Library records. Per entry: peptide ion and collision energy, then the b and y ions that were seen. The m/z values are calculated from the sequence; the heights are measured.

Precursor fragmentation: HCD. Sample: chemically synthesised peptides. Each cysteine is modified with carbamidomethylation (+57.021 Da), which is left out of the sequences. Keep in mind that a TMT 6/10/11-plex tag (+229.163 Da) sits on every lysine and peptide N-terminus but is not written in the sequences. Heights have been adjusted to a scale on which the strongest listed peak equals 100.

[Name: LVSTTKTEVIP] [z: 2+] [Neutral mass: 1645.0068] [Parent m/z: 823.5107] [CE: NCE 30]
MZ|Height %|label
343.2543|5|b1
442.3227|4|b2
529.3547|1|b3
544.8576|2|b6^2+
595.3815|2|b7^2+
659.9028|22|b8^2+
709.4370|58|b9^2+
765.9790|100|b10^2+
1204.6986|1|y9
1303.7671|1|y10
//

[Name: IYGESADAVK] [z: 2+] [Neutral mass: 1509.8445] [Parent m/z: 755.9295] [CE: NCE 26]
MZ|Height %|label
343.2543|66|b1
376.2757|63|y1
475.3441|11|y2
506.3176|26|b2
546.3813|100|y3
563.3391|11|b3
661.4082|8|y4
692.3817|34|b4
732.4453|14|y5
779.4137|10|b5
819.4774|30|y6
850.4508|8|b6
965.4777|92|b7
1005.5414|38|y8
1036.5149|20|b8
1135.5833|28|b9
1168.6047|70|y9
//

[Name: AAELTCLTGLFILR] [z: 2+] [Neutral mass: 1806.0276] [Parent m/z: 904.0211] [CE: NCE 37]
MZ|Height %|label
175.1190|77|y1
288.2030|12|y2
301.2073|71|b1
372.2444|47|b2
401.2871|9|y3
501.2870|100|b3
548.3555|10|y4
614.3711|44|b4
661.4396|4|y5
715.4188|30|b5
718.4610|16|y6
819.5087|21|y7
875.4494|37|b6
932.5928|15|y8
988.5335|20|b7
1089.5812|13|b8
1092.6234|26|y9
1146.6027|31|b9
1193.6711|42|y10
1259.6866|21|b10
1306.7551|37|y11
1406.7551|13|b11
1435.7977|22|y12
1506.8348|36|y13
1519.8391|4|b12
//